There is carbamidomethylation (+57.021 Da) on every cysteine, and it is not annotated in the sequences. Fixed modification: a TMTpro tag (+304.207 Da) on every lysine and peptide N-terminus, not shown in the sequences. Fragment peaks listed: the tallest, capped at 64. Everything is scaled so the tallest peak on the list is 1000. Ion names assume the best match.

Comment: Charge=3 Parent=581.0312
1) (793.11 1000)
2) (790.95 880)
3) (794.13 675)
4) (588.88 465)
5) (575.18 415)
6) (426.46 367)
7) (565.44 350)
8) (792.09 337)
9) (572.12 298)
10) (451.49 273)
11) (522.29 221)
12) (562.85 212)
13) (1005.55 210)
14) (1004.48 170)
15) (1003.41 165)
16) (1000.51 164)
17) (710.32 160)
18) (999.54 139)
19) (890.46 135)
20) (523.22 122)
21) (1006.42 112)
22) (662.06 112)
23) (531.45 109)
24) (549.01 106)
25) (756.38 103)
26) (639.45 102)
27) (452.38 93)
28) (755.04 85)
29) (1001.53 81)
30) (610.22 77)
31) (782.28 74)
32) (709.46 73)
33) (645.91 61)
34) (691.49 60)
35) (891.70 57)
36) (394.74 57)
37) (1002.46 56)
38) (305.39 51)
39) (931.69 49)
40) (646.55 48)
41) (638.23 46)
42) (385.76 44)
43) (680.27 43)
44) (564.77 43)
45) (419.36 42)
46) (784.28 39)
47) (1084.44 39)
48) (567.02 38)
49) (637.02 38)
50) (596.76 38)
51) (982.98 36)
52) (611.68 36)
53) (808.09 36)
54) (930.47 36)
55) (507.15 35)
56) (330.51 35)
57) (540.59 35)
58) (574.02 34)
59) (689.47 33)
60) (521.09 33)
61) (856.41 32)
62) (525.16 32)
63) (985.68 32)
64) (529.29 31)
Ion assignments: y1+ +K at 451.49; y2+ +N at 565.44; y3+ +D at 680.27; y5+ +PL at 890.46; y6++ +K at 662.06; b1+ +N at 419.36; b2++ +K at 426.46; b4++ +PL at 531.45; b5++ +D at 588.88; b6++ +N at 645.91; b4-H2O++ at 522.29; precursor-H2O+++ at 575.18; y1+ 13C at 452.38
Possible peptides:
1) NKPLDNK [0.99]
Modifications: only the fixed ones
Elemental formula: C59[13C]21H136N14[15N]6O21
Calculated mass: 1740.0716 Da
Bond coverage: 5 of 6
Protein match: E3 ubiquitin-protein ligase RBBP6 (RBBP6, Q7Z6E9)
Protein positions: 1137-1143
Neutral mass: 1740.072 Da
Order not fixed by the main ion series: P3-L4

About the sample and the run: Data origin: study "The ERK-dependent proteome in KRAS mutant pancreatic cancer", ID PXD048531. Biological source: Homo sapiens. Recorded for this sample: material: cultured cells; health: pancreatic ductal adenocarcinoma (KRAS mutant); extract: total peptides (global proteome); multiplexed conditions: SCH772984 1 uM vs vehicle (DMSO), 1 h and 24 h; fraction: 15. The digest was prepared with trypsin. Precursors were fragmented using CID; instrument: Orbitrap Fusion Lumos. Expect fragment mass errors of up to 0.5 m/z.